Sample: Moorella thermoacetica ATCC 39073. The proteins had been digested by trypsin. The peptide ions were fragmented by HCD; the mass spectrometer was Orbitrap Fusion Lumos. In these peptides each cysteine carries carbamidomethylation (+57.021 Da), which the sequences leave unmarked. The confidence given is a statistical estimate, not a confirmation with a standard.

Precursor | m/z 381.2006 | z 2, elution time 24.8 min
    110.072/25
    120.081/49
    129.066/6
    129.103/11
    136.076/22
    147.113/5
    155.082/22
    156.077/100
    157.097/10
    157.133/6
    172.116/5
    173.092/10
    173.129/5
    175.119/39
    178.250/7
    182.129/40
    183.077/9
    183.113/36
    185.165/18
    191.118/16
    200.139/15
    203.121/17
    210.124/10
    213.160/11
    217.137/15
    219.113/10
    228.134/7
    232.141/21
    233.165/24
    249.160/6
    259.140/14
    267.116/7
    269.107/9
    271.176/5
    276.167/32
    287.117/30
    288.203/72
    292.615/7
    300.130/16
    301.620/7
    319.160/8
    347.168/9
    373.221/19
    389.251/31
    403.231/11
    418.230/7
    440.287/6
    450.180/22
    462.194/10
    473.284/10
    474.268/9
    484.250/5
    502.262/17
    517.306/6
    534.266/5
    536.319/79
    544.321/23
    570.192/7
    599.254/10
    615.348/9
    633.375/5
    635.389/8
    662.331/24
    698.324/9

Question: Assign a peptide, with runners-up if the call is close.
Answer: VGAMN(deam)LR
Confidence in the match: 99%

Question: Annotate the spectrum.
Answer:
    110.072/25 ?
    120.081/49 ?
    129.066/6 ?
    129.103/11 a2
    136.076/22 ?
    147.113/5 ?
    155.082/22 ?
    156.077/100 ?
    157.097/10 b2
    157.133/6 ?
    172.116/5 ?
    173.092/10 ?
    173.129/5 ?
    175.119/39 y1
    178.250/7 ?
    182.129/40 ?
    183.077/9 ?
    183.113/36 ?
    185.165/18 ?
    191.118/16 ?
    200.139/15 a3
    203.121/17 ?
    210.124/10 b3-H2O
    213.160/11 ?
    217.137/15 ?
    219.113/10 ?
    228.134/7 b3
    232.141/21 ?
    233.165/24 ?
    249.160/6 ?
    259.140/14 ?
    267.116/7 ?
    269.107/9 ?
    271.176/5 y2-NH3
    276.167/32 ?
    287.117/30 ?
    288.203/72 y2
    292.615/7 ?
    300.130/16 ?
    301.620/7 ?
    319.160/8 ?
    347.168/9 ?
    373.221/19 ?
    389.251/31 ?
    403.231/11 y3
    418.230/7 ?
    440.287/6 ?
    450.180/22 ?
    462.194/10 ?
    473.284/10 ?
    474.268/9 ?
    484.250/5 ?
    502.262/17 ?
    517.306/6 ?
    534.266/5 y4
    536.319/79 ?
    544.321/23 ?
    570.192/7 ?
    599.254/10 ?
    615.348/9 ?
    633.375/5 ?
    635.389/8 ?
    662.331/24 y6
    698.324/9 ?

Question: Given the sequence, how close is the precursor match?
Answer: Theoretical m/z 381.2024; mass error -4.6 ppm.

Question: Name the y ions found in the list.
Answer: y1, y2, y3, y4 and y6.

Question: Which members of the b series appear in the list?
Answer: b2 and b3.

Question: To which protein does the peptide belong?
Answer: Hydroxylamine reductase (hcp, Q2RM63), residues 87 to 93; the same sequence is also encoded elsewhere (other genes: 1).